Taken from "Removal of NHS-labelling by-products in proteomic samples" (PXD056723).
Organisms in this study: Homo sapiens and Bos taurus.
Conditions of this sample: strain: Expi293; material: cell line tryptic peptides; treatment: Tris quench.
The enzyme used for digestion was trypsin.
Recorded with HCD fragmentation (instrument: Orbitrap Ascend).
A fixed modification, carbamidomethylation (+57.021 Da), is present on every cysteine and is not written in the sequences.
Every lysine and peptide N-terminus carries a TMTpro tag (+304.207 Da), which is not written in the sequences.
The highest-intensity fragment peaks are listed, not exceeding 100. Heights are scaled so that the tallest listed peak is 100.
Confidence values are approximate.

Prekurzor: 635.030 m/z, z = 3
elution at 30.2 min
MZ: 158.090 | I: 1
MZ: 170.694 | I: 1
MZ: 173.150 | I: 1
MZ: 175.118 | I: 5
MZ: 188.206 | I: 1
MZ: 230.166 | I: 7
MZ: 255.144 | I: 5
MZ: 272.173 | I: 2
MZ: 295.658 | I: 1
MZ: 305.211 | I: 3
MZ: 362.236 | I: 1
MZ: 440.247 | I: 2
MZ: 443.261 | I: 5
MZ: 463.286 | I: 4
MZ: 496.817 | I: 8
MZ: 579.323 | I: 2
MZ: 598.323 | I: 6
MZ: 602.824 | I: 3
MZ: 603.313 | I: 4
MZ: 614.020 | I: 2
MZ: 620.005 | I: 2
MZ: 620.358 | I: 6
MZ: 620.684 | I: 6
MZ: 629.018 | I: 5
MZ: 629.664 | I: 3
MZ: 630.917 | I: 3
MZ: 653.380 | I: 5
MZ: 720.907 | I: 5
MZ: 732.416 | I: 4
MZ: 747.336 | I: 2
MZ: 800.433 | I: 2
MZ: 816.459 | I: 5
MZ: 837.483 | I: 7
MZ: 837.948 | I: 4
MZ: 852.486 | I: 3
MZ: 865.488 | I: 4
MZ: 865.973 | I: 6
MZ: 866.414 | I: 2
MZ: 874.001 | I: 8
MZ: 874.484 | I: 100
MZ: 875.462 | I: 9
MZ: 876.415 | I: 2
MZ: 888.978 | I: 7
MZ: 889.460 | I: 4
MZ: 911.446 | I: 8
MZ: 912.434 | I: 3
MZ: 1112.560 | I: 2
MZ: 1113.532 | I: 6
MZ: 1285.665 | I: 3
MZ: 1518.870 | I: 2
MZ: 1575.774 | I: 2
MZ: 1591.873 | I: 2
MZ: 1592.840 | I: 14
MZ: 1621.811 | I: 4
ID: GTPKPSEGTPAPR - very strong
PTMs: only the fixed ones
Molecular formula: C71[13C]14H141N19[15N]4O25
Theoretical neutral mass: 1902.0820 Da
Explained intensity: 22%
Cleavages seen: 7 of 12
Protein: MICAL-like protein 1 (MICALL1, Q8N3F8)
Species: Homo sapiens
Precursor neutral mass: 1902.068 Da
Order not shown by the fragments: P3-K4, P5-E7, G8-T9, P10-A11
Fragment assignments: 158.09 = y1-NH3; 175.12 = y1; 255.14 = y2-NH3; 272.17 = y2; 305.21 = cleaved tag; 362.24 = b1; 463.29 = b2; 496.82 = b4++; 598.32 = y6; 629.02 = p-H2O+++; 653.38 = b7++; 720.91 = y11++; 732.42 = b9++; 816.46 = b11++; 911.45 = y9